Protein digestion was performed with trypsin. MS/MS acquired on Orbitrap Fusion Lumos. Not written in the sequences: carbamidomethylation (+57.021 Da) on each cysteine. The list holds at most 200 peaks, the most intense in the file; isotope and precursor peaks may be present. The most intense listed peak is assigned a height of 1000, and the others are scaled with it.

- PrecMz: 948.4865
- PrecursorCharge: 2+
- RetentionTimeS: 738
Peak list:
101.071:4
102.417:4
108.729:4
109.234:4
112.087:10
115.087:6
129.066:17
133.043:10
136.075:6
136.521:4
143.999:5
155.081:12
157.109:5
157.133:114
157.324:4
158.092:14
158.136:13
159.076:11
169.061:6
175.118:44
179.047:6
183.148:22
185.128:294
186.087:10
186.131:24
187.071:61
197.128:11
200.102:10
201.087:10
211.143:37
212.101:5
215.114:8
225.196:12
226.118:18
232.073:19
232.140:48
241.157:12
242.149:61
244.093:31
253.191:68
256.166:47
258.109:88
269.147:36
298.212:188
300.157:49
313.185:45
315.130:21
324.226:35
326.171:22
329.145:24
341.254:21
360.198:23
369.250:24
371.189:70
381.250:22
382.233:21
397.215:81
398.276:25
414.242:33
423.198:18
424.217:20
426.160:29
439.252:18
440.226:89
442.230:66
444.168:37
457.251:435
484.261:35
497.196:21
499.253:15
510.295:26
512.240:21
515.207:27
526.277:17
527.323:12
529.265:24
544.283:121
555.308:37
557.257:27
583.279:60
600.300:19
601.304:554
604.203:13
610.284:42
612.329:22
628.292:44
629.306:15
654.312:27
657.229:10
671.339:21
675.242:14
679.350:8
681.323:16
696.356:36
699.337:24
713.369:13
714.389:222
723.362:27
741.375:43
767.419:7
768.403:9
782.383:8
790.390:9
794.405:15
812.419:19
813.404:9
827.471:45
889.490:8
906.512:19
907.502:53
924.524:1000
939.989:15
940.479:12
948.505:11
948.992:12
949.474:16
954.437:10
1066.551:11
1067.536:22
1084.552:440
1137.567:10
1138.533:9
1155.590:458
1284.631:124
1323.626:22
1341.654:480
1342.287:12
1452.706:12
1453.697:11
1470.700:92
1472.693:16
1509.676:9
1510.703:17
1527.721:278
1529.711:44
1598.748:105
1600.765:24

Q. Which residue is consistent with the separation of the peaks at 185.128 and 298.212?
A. The residue matching the gap of 113.084 is leucine or isoleucine (L/I), residue mass 113.084.

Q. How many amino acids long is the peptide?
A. 20 amino acid residues.

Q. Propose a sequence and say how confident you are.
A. LALAGEGEACPLLGSPGAGR
Probability correct: 99%

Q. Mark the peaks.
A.
  924.524 y10
  601.304 y7
  1341.654 y14
  1155.590 y12
  1084.552 y11
  457.251 y5
  185.128 b2
  1527.721 y16
  714.389 y8
  298.212 b3
  1284.631 y13
  544.283 y6
  157.133 a2
  1598.748 y17
  1470.700 y15
  440.226 y5-NH3
  258.109 internal-AGE
  371.189 internal-LAGE
  187.071 internal-GE
  242.149 internal-LAG
  907.502 y10-NH3
  232.140 y2
  256.166 internal-ALA
  313.185 internal-ALAG
  827.471 y9
  175.118 y1
  741.375 b8
  555.308 b6
  211.143 internal-PL
  324.226 internal-PLL
  484.261 internal-CPLL
  244.093 internal-GEG
  723.362 b8-H2O
  186.131 b2 isotope
  369.250 b4
  360.198 y4
  612.329 b7
  1067.536 y11-NH3
  183.148 internal-PL-CO
  381.250 internal-PLLG
  341.254 a4
  315.130 internal-AGEG
  906.512 y10-H2O
  232.073 internal-AC
  812.419 b9
  226.118 internal-PGA
  526.277 y6-H2O
  1510.703 y16-NH3
  129.066 internal-AG
  794.405 b9-H2O
  158.092 y1-NH3
  158.136 a2 isotope
  155.081 internal-PG
  1066.551 y11-H2O
  159.076 internal-GE-CO
  112.087 R-NH3 immonium
  954.437 b10-H2O
  133.043 C(cam) immonium
  186.087 internal-GAG
  201.087 internal-EA
  215.114 y2-NH3
  169.061 internal-GE-H2O
  157.109 y1-H2O
  101.071 internal-AG-CO

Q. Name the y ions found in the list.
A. y1, y2, y4, y5, y6, y7, y8, y9, y10, y11, y12, y13, y14, y15, y16 and y17.

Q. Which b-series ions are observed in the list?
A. b2, b3, b4, b6, b7, b8 and b9.